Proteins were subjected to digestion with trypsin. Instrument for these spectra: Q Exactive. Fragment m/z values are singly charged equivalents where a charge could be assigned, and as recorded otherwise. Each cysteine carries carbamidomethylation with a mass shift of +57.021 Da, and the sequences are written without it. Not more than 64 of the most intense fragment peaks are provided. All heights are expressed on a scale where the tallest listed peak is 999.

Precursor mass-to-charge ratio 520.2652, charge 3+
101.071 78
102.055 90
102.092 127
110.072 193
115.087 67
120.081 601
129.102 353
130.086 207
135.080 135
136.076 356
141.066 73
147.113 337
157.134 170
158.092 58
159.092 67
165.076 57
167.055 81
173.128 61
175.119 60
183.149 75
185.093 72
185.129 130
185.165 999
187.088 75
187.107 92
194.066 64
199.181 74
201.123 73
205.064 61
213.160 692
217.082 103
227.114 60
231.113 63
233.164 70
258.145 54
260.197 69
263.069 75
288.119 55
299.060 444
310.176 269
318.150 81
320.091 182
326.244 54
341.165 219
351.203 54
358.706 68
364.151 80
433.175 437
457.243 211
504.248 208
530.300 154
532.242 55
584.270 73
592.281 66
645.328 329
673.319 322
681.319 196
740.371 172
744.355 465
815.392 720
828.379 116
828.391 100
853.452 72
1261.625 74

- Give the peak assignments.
  y1 +K at 147.113, y2 +Y at 310.176, y3 +F at 457.243, y5 +SE at 673.319, y6 +A at 744.355, y7 +A at 815.392, b2 +IV at 213.160, b3 +I at 326.244, b5 +GM[Oxidation] at 530.300, b6 +D at 645.328, y1-H2O at 129.102, y1-NH3 at 130.086, a2 at 185.165, internal GM[Oxidation] at 205.064, internal SE at 217.082, internal M[Oxidation]D at 263.069, internal ASE at 288.119, internal IGM[Oxidation] at 318.150, internal GM[Oxidation]D at 320.091, internal SEF at 364.151, internal IGM[Oxidation]D at 433.175, imm. E at 102.055, imm. F at 120.081, imm. Y at 136.076

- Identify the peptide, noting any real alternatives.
  IVIGM[Oxidation]DVAASEFYK
Estimated confidence: 0.99